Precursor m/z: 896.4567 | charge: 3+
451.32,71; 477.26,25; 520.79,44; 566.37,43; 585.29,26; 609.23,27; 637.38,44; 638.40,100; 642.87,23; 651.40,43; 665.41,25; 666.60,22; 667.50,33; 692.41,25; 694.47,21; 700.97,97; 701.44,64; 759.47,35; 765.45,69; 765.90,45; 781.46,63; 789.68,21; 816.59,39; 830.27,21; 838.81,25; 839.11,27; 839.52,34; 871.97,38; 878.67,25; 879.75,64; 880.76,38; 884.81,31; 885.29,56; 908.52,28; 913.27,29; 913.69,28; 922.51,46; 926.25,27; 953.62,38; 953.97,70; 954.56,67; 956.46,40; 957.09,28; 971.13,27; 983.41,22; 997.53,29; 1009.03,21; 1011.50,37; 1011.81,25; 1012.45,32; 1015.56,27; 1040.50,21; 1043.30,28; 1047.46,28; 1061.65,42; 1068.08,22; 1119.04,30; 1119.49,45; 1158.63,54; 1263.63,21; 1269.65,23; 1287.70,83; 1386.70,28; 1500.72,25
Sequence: (tmtpro)-ILNNGHSFNVEFDDSQDK(tmtpro)
Confidence: 99%
Runners-up: nothing close
Observed mass: 2686.348 Da
Assigned peaks: 700.97: b10 2+, 1287.70: y8, 451.32: y1, 953.97: b14 2+, 765.45: b11 2+, 781.46: y4, 1158.63: y7, 1119.49: b17 2+, 520.79: b7 2+, 651.40: b9 2+, 566.37: y2, 1061.65: b16 2+, 816.59: b5, 953.62: b6, 1011.50: y6, 759.47: b4, 997.53: b15 2+, 1386.70: y9, 839.11: b12 2+, 477.26: b6 2+, 1500.72: y10, 1269.65: y8-H2O, 694.47: y3, 1040.50: b7

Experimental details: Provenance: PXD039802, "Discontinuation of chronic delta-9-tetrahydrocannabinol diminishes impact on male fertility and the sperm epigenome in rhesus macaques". Organism: Macaca mulatta. Sample details: run type: fraction series; material: seminal fluid; mixed conditions: pre-THC, moderate THC, heavy THC and post-discontinuation samples plus pooled reference. The proteins had been digested by trypsin. The data come from Orbitrap Fusion. Fragment m/z values are accurate only to about 0.5.